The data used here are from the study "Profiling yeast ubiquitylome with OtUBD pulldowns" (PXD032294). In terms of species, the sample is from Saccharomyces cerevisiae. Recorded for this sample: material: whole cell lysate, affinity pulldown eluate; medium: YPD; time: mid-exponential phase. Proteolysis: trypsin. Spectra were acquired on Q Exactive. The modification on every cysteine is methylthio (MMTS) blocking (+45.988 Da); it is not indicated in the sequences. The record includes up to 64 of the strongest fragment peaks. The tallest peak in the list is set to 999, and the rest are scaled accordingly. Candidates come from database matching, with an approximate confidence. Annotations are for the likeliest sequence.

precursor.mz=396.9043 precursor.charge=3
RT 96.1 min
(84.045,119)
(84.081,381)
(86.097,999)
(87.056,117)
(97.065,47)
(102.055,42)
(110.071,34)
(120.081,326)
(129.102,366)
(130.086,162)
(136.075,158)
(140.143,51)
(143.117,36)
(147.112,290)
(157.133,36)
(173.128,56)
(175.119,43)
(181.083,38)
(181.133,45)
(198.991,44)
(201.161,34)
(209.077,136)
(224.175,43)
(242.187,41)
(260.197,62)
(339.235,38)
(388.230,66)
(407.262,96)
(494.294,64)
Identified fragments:
y1: 147.112
y2: 260.197
y3: 407.262
y4: 494.294
b2: 242.187
b3: 339.235
y1-H2O: 129.102
y1-NH3: 130.086
b2-H2O: 224.175
immonium E-H2O: 84.045
immonium K-NH3: 84.081
immonium L/I: 86.097
immonium N: 87.056
immonium E: 102.055
immonium F: 120.081
Top hit: KLPLNESFLK (secure, 99%)
Chemical formula: C56H93N13O15
Calculated mass: 1187.6914 Da
Precursor error: -0.3 ppm
Matched intensity: 79%
Backbone bonds with an ion: 6 of 9
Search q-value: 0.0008
Taxon: Saccharomyces cerevisiae
Precursor neutral mass: 1187.691 Da
Order not shown by the fragments: K1-L2, L4-E6